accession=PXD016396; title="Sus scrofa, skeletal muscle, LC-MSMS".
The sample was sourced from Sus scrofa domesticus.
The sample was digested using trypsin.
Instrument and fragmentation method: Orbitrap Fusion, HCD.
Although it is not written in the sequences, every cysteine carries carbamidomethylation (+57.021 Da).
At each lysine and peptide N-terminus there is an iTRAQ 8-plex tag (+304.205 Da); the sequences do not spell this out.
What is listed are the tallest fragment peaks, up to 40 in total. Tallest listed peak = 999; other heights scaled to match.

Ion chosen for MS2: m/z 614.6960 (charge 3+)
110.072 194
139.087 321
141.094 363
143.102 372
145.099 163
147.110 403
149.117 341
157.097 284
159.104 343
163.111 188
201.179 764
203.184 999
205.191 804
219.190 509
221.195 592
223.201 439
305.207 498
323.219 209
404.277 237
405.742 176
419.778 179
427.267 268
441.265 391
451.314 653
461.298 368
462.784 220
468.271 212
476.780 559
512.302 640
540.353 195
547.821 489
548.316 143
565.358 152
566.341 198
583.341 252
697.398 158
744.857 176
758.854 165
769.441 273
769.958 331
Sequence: YKETFNK (prob. 0.90)
Modified residues: only the fixed ones
Formula: C64[13C]21H136N19[15N]3O22
Calculated monoisotopic mass: 1841.0815 Da
Mass error: -8.3 ppm
Explained intensity: 7%
Cleavages seen: 3 of 6
Residues the ladder does not order: K2-F5
What each peak is: 451.314 -> y1, 468.271 -> b1, 565.358 -> y2